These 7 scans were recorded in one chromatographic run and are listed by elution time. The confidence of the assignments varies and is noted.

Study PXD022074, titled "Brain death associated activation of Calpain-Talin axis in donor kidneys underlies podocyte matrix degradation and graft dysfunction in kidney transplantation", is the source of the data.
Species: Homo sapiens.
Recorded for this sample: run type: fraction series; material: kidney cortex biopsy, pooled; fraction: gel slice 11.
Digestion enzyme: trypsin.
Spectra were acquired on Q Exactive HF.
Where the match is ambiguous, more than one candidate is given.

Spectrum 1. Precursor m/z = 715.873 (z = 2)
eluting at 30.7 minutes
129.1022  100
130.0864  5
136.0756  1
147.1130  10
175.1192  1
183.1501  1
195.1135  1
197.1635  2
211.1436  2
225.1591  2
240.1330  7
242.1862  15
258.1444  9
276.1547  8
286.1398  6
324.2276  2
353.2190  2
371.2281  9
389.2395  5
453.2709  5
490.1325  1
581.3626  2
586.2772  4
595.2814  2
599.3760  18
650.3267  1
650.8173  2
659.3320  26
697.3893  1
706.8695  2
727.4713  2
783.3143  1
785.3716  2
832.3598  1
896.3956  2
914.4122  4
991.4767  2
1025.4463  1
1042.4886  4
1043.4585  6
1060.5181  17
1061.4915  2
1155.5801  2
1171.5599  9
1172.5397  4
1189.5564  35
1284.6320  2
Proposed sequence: [Delta:H(2)C(2)]-NVQEKC[Carbamidomethyl]EKLEK (90%)
PTMs: an acetaldehyde adduct on the N-terminus and carbamidomethylation on C6
Calculated mass: 1429.7235 Da
Backbone bonds with an ion: 6 of 10
Residues the ladder does not order: N1-V2, Q3-C6
Fragment ions: 129.1022 = y1-H2O | 130.0864 = y1-NH3 | 147.1130 = y1 | 240.1330 = b2 | 258.1444 = y2-H2O | 276.1547 = y2 | 371.2281 = y3-H2O | 389.2395 = y3 | 706.8695 = parent-H2O^2 | 785.3716 = b6 | 896.3956 = b7-H2O | 914.4122 = b7 | 1042.4886 = b8 | 1155.5801 = b9 | 1284.6320 = b10

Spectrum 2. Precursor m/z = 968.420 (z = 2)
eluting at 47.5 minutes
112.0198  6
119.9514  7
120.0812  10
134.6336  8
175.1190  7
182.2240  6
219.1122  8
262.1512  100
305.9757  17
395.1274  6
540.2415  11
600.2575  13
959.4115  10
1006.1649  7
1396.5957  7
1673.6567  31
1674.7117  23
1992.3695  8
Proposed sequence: FALSAMDMEQRDYDSR as its M+1 isotope (90%)
PTMs: none
Calculated mass: 1933.8298 Da
Backbone bonds with an ion: 5 of 15
Residues the ladder does not order: F1-A2, L3-D7, M8-D12, Y13-D14
Fragment ions: 120.0812 = imm(F) | 175.1190 = y1 | 219.1122 = b2 | 262.1512 = y2 | 540.2415 = y4 | 600.2575 = y9^2 | 959.4115 = parent-NH3^2

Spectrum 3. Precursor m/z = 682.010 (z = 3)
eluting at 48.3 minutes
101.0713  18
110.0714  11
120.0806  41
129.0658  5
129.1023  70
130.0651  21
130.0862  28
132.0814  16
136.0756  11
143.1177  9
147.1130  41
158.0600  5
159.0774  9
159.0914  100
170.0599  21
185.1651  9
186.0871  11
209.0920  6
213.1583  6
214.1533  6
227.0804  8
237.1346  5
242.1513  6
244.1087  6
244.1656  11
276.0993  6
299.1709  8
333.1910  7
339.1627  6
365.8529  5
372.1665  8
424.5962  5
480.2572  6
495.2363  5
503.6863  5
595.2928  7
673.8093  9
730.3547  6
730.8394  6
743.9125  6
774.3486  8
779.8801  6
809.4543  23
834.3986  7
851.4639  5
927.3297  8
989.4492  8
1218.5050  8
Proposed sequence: WGQIVLKNDHQEDFWK as its M+1 isotope (99%)
PTMs: none
Calculated mass: 2042.0010 Da
Backbone bonds with an ion: 11 of 15
Residues the ladder does not order: W1-G2, N8-D9, H10-E12
Fragment ions: 101.0713 = imm(Q) | 110.0714 = imm(H) | 120.0806 = imm(F) | 129.1023 = y1-H2O | 130.0862 = y1-NH3 | 147.1130 = y1 | 159.0914 = imm(W) | 185.1651 = internal IV-CO | 186.0871 = internal GQ | 213.1583 = internal IV | 214.1533 = internal QI-CO | 242.1513 = internal QI | 244.1087 = b2 | 299.1709 = internal GQI | 333.1910 = y2 | 372.1665 = b3 | 480.2572 = y3 | 495.2363 = y7^2 | 595.2928 = y4 | 673.8093 = y10^2 | 730.3547 = y11^2 | 779.8801 = y12^2 | 989.4492 = y7 | 1218.5050 = y9

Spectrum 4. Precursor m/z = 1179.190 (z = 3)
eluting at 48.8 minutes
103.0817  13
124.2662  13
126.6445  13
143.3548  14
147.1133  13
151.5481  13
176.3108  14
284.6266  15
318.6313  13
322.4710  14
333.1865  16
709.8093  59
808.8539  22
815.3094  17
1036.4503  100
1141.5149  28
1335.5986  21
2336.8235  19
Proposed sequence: YSLADQTSGDQSPLPPC[Carbamidomethyl]TPTPPC[Carbamidomethyl]AEMREDSAR as its M+1 isotope (50%); alternatively YSLADQTSGDQ[Deamidated]SPLPPC[Carbamidomethyl]TPTPPC[Carbamidomethyl]AEMREDSAR (5%); alternatively anything else (45%)
Deamidation and a 13C precursor both add about 1 Da.
Fragment ions for the leading candidate: 333.1865 = y3 | 709.8093 = y12^2 | 808.8539 = y14^2 | 1036.4503 = y18^2 | 1141.5149 = y20^2

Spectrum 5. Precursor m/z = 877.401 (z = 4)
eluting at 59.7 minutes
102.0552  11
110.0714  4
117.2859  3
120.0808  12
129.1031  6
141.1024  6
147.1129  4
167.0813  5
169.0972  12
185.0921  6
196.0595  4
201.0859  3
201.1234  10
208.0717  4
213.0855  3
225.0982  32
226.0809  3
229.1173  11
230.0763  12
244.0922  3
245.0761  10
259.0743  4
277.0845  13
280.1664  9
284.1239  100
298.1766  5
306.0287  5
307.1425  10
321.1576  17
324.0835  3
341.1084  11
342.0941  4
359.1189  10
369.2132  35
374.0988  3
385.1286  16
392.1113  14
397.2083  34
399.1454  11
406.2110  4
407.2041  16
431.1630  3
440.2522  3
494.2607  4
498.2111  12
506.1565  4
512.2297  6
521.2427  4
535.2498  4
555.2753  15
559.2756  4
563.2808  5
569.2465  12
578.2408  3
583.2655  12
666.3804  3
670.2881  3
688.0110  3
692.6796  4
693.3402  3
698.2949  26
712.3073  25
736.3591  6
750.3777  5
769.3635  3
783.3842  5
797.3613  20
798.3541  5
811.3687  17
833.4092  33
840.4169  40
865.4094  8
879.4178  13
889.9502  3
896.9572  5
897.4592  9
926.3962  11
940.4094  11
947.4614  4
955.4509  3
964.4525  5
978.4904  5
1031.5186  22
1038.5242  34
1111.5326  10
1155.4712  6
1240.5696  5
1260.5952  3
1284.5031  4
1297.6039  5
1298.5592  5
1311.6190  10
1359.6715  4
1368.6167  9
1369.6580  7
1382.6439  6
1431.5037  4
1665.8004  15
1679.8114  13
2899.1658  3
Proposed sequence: SHC[Carbamidomethyl]IAEVENDEM[Oxidation]PADLPSLAADFVESKD[Methyl]VC[Carbamidomethyl]K (50%); alternatively SHC[Carbamidomethyl]IAEVENDEM[Oxidation]PADLPSLAADFVE[Methyl]SKDVC[Carbamidomethyl]K (25%); alternatively SHC[Carbamidomethyl]IAEVENDEM[Oxidation]PADLPSLAADFVESK[Methyl]DVC[Carbamidomethyl]K (10%)
The fragments leave the site open.
Fragment ions for the leading candidate: 102.0552 = imm(E) | 110.0714 = imm(H) | 120.0808 = imm(F) | 129.1031 = y1-H2O | 147.1129 = y1 | 225.0982 = b2 | 280.1664 = internal LPS-H2O | 284.1239 = internal PAD | 298.1766 = internal LPS | 307.1425 = y2 | 341.1084 = internal END-H2O | 359.1189 = internal END | 369.2132 = internal PSLA | 374.0988 = internal DEM[Oxidation]-H2O | 385.1286 = b3 | 392.1113 = internal DEM[Oxidation] | 397.2083 = internal PADL | 406.2110 = y3 | 440.2522 = internal PSLAA | 494.2607 = internal PADLP | 498.2111 = b4 | 506.1565 = internal NDEM[Oxidation] | 535.2498 = y4 | 555.2753 = internal PSLAAD | 563.2808 = y9^2 | 569.2465 = b5 | 578.2408 = b10^2 | 692.6796 = y19^3 | 698.2949 = b6 | 750.3777 = y6 | 769.3635 = a7 | 783.3842 = y14-NH3^2 | 797.3613 = b7 | 840.4169 = y15^2 | 879.4178 = y7 | 896.9572 = y16^2 | 897.4592 = y16^2 isotope | 926.3962 = b8 | 978.4904 = y8 | 1038.5242 = y19^2 | 1155.4712 = b10 | 1240.5696 = y10 | 1284.5031 = b11 | 1311.6190 = y11 | 1382.6439 = y12 | 1679.8114 = y15

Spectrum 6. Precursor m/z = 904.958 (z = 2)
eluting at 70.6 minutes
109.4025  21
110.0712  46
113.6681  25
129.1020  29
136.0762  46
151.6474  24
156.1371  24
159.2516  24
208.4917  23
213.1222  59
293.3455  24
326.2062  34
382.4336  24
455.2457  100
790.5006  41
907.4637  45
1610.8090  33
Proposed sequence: no confident match

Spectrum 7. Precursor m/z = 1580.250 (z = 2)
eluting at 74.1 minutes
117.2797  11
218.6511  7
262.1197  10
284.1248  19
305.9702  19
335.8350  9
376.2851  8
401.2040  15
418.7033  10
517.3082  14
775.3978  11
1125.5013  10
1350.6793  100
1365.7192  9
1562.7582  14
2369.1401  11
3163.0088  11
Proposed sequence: DSVVLNFNPFMAFNPDPKSEYNDQLTR as its M+1 isotope (55%); alternatively anything else (45%)
Fragment ions: 262.1197 = internal NF | 284.1248 = b3-H2O | 401.2040 = b4 | 517.3082 = y4 | 775.3978 = b7 | 1125.5013 = y9 | 1350.6793 = y11 | 1562.7582 = y13